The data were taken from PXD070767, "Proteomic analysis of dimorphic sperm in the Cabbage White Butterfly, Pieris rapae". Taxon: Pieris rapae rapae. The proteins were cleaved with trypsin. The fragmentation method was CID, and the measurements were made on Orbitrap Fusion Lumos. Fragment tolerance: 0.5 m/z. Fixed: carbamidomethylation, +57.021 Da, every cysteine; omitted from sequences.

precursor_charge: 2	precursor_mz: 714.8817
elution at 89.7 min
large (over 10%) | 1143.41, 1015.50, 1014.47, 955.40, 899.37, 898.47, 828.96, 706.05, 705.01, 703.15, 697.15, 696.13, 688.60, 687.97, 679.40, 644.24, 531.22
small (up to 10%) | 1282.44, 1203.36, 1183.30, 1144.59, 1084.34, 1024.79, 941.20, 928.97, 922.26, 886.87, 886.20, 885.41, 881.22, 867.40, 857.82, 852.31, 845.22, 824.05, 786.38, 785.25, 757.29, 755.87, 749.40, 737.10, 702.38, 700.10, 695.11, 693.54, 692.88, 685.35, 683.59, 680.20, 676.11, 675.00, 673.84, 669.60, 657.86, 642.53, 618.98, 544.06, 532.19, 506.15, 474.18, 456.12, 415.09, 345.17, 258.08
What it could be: {"DGLEEQLLGEVVK": "secure, 99%"}
Chemical formula: C62H105N15O23; Precursor error: -1.3 ppm; Matched intensity: 34%; Cleavages seen: 10 of 12; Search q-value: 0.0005; Order not shown by the fragments: D1-L3
Explained peaks: 258.08 [a3], 345.17 [y3], 415.09 [b4], 456.12 [y4-H2O], 474.18 [y4], 531.22 [y5], 532.19 [y5 iso1], 544.06 [b5], 644.24 [y6], 706.05 [p-H2O^2+], 757.29 [y7], 785.25 [b7], 867.40 [y8-H2O], 881.22 [b8-NH3], 885.41 [y8], 898.47 [b8], 899.37 [b8 iso1], 955.40 [b9], 1014.47 [y9], 1084.34 [b10], 1143.41 [y10], 1144.59 [y10 iso1], 1183.30 [b11], 1282.44 [b12]